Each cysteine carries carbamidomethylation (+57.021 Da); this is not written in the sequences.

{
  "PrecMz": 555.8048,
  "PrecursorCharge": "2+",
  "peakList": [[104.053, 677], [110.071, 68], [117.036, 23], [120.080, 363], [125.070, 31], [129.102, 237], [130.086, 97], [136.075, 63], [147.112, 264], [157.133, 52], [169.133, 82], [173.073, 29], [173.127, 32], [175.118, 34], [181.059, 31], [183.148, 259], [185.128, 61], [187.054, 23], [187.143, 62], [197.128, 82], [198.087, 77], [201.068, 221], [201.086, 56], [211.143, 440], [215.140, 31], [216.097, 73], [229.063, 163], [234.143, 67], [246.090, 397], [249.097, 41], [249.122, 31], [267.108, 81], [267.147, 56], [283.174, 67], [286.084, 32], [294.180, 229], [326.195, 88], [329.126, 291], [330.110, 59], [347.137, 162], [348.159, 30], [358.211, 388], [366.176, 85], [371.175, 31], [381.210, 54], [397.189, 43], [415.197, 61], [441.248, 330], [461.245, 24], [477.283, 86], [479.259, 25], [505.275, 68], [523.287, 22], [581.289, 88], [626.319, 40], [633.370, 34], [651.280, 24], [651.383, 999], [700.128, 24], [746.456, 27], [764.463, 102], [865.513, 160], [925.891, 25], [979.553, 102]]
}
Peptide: MNTLPLFFK, very high, 99%
Modified residues: none
Bond coverage: 7 of 8
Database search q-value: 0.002
Measured neutral mass: 1109.595 Da
Order taken from the database: P5-L6
Fragment assignments: 147.112 (y1), 294.180 (y2), 441.248 (y3), 651.383 (y5), 326.195 (y5²⁺), 764.463 (y6), 865.513 (y7), 979.553 (y8), 246.090 (b2), 347.137 (b3), 129.102 (y1-H2O), 130.086 (y1-NH3), 229.063 (b2-NH3), 329.126 (b3-H2O), 330.110 (b3-NH3), 183.148 (int. LP-CO), 187.143 (int. TL-CO), 197.128 (int. TL-H2O), 198.087 (int. NT-H2O), 211.143 (int. LP), 215.140 (int. TL), 216.097 (int. NT), 358.211 (int. PLF), 505.275 (int. PLFF), 104.053 (imm. M), 120.080 (imm. F)

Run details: Peptides were produced with trypsin as the protease. Spectra were acquired on Q Exactive. The software merged each recognised isotope cluster into one peak at charge 1.